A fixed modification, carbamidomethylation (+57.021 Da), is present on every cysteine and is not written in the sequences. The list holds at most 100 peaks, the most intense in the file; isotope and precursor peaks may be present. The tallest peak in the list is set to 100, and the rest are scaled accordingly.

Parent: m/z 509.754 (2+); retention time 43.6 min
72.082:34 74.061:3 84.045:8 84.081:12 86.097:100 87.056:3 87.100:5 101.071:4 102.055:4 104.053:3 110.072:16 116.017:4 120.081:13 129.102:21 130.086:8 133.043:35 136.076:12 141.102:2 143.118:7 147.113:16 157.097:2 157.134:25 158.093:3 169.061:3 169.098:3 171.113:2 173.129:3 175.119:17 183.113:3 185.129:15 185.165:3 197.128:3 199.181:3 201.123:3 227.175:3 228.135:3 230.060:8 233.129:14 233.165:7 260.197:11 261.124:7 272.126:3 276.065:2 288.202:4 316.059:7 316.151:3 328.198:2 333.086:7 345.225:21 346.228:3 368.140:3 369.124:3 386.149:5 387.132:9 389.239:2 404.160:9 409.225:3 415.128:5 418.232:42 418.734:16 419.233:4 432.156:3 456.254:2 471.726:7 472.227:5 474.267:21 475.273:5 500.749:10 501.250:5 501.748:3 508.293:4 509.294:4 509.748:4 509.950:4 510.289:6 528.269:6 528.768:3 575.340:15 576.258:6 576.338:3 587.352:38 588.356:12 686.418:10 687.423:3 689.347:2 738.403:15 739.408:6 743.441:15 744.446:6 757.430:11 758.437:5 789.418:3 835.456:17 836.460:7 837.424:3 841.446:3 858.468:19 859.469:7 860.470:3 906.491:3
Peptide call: CN(deam)GVLEGIR
How sure: secure
Mods: deamidation on N2; Molecular formula: C41H71N13O15S; Calculated monoisotopic mass: 1017.4913 Da; Measured neutral mass: 1017.493 Da; Stretches of unproven order: none
Peak identities:
V immonium 72.082
E-H2O immonium 84.045
L/I immonium 86.097
L/I immonium M+1 87.100
E immonium 102.055
int(GV-CO) 129.102
a1 133.043
int(GI-CO) 143.118
int(GV) 157.097
y1-NH3 158.093
int(GI) 171.113
y1 175.119
int(N(deam)GV) 272.126
b2 276.065
y2 288.202
b3-NH3 316.059
y3-NH3 328.198
b3 333.086
y3 345.225
y3 M+1 346.228
a4 404.160
b4-NH3 415.128
b4 432.156
y4-H2O 456.254
y4 474.267
y4 M+1 475.273
prec-H2O 2+ 500.749
prec-H2O 2+ M+1 501.250
prec-H2O 2+ M+2 501.748
y5 587.352
y5 M+1 588.356
y6 686.418
y6 M+1 687.423
y7 743.441
y7 M+1 744.446
y8-NH3 841.446
y8 858.468
y8 M+1 859.469
y8 M+2 860.470

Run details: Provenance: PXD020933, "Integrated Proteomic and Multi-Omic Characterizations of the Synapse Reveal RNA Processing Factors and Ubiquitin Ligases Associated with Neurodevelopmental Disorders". The study covers Homo sapiens and Mus musculus. Conditions of this sample: strain: hiPSC-derived induced neurons; material: induced neurons; time: 3 weeks; extract: postsynaptic density fraction. Enzymatic digestion was performed using trypsin. MS instrument: Q Exactive | fragmentation: HCD.